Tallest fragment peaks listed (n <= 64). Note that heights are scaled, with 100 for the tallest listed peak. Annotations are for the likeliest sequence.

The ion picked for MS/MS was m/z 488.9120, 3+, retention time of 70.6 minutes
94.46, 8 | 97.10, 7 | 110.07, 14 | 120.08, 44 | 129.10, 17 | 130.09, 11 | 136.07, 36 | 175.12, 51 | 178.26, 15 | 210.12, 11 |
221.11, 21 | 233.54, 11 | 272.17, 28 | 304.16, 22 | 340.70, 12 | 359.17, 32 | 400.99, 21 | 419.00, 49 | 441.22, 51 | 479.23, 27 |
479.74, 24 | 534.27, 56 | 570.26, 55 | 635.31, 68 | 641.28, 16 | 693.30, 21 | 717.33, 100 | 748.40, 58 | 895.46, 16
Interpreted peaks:
175.12: y1 +R
304.16: y2 +E
441.22: y3 +H
221.11: y3++
570.26: y4 +E
717.33: y5 +F
359.17: y5++
210.12: b3++ +RYV
534.27: b4 +D
635.31: b5 +T
748.40: b6 +L
895.46: b7 +F
110.07: immonium H
120.08: immonium F
136.07: immonium Y
Proposed sequence: RYVDTLFEHER
Conf.: very strong, 99%
PTMs: none
Bond coverage: 8 of 10
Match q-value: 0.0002
Measured neutral mass: 1463.714 Da

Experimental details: Sample conditions: organism: Saccharomyces cerevisiae. The digesting enzyme was trypsin. Fragmentation used: HCD.